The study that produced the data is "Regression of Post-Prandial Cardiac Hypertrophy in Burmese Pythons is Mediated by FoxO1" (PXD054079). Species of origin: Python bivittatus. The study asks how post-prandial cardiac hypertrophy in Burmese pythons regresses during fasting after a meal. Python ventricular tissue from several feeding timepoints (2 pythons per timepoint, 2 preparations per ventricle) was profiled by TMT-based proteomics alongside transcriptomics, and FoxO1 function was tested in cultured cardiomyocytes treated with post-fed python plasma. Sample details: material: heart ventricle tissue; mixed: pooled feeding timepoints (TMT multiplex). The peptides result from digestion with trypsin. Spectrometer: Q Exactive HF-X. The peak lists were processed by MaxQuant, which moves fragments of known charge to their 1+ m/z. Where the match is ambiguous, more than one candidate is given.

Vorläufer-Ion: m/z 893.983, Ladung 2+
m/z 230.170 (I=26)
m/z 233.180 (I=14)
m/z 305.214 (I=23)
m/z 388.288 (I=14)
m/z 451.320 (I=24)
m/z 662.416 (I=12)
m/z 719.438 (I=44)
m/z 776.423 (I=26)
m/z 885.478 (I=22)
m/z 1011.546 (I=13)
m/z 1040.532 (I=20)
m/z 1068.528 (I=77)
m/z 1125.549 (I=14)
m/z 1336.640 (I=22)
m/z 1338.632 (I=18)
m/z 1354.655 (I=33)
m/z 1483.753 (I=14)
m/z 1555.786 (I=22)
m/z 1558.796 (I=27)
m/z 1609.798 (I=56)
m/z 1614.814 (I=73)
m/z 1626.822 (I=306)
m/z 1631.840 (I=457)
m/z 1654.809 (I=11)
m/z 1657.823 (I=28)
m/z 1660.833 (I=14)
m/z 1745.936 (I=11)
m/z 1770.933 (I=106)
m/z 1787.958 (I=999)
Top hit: [TMTpro]-GREEYEGPNK[TMTpro] 90%
Modifications: a TMTpro tag on the N-terminus and a TMTpro tag on K10; Calculated monoisotopic mass: 1785.9507 Da; Explained intensity: 12%; Cleavages seen: 4 of 9; From protein: Splicing factor, proline- and glutamine-rich (SFPQ, A0A9F5MX61); Position in protein: 451-460; Species: Python bivittatus; Measured neutral mass: 1785.951 Da; Order not fixed by the main ion series: G1-E4, Y5-E6, P8-N9
Assignments: tag ion 305.214 | y1 451.320 | y3 662.416 | y4 719.438 | b4 776.423 | prec-17^2 885.478 | y6 1011.546 | a6 1040.532 | b6 1068.528 | b7 1125.549 | b9 1336.640